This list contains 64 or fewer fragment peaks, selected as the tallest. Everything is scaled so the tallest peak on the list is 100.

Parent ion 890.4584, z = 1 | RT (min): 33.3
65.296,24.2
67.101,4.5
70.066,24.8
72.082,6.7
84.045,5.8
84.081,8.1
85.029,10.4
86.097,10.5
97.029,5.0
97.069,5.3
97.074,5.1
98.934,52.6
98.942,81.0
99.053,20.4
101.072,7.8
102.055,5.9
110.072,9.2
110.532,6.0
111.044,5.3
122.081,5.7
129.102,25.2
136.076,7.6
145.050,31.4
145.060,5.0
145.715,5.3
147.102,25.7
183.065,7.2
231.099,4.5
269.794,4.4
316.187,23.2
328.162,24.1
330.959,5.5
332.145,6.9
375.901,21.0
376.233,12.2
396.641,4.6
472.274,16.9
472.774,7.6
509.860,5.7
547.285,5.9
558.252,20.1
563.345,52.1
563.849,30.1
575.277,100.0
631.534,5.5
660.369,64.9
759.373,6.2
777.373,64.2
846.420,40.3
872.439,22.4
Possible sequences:
1) TETSRPSL [95%]
Formula: C36H63N11O15
Mass error: +0.7 ppm
Bonds covered: 4 of 7
Organism: Homo sapiens
Explained peaks:
65.296,24.2 [unknown]
67.101,4.5 [unknown]
70.066,24.8 [imm P]
72.082,6.7 [unknown]
84.045,5.8 [imm E-H2O]
84.081,8.1 [unknown]
85.029,10.4 [unknown]
86.097,10.5 [imm L/I]
97.029,5.0 [unknown]
97.069,5.3 [unknown]
97.074,5.1 [unknown]
98.934,52.6 [unknown]
98.942,81.0 [unknown]
99.053,20.4 [unknown]
101.072,7.8 [unknown]
102.055,5.9 [imm E]
110.072,9.2 [unknown]
110.532,6.0 [unknown]
111.044,5.3 [unknown]
122.081,5.7 [unknown]
129.102,25.2 [unknown]
136.076,7.6 [unknown]
145.050,31.4 [unknown]
145.060,5.0 [unknown]
145.715,5.3 [unknown]
147.102,25.7 [unknown]
183.065,7.2 [unknown]
231.099,4.5 [b2]
269.794,4.4 [unknown]
316.187,23.2 [y3]
328.162,24.1 [unknown]
330.959,5.5 [unknown]
332.145,6.9 [b3]
375.901,21.0 [unknown]
376.233,12.2 [unknown]
396.641,4.6 [unknown]
472.274,16.9 [unknown]
472.774,7.6 [unknown]
509.860,5.7 [unknown]
547.285,5.9 [a5]
558.252,20.1 [b5-NH3]
563.345,52.1 [unknown]
563.849,30.1 [unknown]
575.277,100.0 [b5]
631.534,5.5 [unknown]
660.369,64.9 [y6]
759.373,6.2 [b7]
777.373,64.2 [unknown]
846.420,40.3 [unknown]
872.439,22.4 [parent-H2O]

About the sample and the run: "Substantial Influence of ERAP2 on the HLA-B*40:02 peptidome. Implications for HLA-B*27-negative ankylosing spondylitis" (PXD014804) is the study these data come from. Sample origin: Homo sapiens. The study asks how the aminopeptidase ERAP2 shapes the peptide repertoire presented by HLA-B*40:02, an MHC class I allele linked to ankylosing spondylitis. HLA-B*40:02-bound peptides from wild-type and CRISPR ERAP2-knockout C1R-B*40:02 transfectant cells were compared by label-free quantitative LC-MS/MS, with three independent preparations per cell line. Sample details: strain: HMy2.C1R transfected with HLA-B*40:02; material: B lymphoblastoid cells; extract: HLA class I-bound peptides (W6/32 immunoaffinity, acid elution). The workflow contained no protease digestion step. Instrument and fragmentation method: Q Exactive, HCD.